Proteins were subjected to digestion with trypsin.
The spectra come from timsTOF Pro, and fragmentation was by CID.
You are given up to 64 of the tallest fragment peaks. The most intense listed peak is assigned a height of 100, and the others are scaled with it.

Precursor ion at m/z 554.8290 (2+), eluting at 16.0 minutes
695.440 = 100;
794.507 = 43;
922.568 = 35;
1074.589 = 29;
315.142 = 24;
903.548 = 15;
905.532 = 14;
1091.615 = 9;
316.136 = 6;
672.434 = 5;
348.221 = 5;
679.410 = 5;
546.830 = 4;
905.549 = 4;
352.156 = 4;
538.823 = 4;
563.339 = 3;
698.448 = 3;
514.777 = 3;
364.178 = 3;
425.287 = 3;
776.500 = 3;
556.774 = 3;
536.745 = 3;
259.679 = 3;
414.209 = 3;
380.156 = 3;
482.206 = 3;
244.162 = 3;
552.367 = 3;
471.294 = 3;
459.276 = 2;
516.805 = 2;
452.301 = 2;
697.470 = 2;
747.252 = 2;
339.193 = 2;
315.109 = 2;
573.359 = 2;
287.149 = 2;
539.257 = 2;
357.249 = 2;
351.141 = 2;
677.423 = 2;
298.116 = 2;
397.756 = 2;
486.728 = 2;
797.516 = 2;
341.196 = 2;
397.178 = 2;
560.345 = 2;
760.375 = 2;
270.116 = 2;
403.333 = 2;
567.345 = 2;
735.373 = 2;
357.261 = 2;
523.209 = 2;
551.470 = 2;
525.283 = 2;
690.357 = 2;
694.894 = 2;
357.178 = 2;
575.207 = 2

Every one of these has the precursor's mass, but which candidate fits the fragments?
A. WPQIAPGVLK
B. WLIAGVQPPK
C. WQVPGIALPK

Best fit: C

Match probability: 0.99
Peak assignments:
- 244.162: y2
- 287.149: a2
- 298.116: b2-NH3
- 315.142: b2
- 348.221: y7++
- 357.249: y3
- 397.178: b3-NH3
- 397.756: y8++
- 414.209: b3
- 695.440: y7
- 735.373: b7-NH3
- 794.507: y8
- 905.532: y9-NH3
- 922.568: y9